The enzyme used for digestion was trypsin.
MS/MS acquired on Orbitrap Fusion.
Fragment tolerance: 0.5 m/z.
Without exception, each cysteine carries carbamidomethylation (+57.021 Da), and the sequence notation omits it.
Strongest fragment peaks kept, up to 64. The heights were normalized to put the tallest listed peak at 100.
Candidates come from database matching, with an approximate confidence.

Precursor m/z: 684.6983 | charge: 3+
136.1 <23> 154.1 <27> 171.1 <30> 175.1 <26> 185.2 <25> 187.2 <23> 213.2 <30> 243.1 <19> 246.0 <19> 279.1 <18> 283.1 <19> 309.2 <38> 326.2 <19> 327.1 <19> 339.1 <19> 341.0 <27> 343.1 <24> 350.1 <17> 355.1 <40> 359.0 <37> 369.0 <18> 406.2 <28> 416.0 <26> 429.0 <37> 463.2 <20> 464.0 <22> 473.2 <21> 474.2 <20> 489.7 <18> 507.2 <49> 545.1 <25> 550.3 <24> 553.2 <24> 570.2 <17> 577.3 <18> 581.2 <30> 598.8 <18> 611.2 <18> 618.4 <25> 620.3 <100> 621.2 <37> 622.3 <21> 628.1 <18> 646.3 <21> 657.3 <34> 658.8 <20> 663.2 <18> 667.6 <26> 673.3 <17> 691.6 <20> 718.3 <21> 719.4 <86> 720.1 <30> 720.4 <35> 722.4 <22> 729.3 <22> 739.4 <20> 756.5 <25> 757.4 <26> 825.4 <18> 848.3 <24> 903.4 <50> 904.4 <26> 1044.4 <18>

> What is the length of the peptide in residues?
Its length is 18 residues.

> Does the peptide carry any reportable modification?
None to report.

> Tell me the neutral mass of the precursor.
2051.073 Da, i.e. (m/z − 1.00728) × 3.

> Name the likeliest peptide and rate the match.
YSNVILTTVDNLVITCAR (near certain)

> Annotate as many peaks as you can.
Imm-Y = 136.1, y1+ = 175.1, y2+ = 246.0, y3+ = 406.2, y4+ = 507.2, b5+ = 577.3, y10++ = 581.2, y5+ = 620.3, y5+ iso1 = 621.2, b12++ = 667.6, y6+ = 719.4, y9-NH3+ = 1044.4

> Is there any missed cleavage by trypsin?
No site was missed.

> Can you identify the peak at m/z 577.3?
That's b5+ at m/z 577.3, in other words the first 5 residues (YSNVI), charge 1+.

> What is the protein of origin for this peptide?
Rqc2 homolog RqcH (rqcH, Q110R4), residues 125 to 142.

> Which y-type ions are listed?
y1, y2, y3, y4, y5, y6 and y10.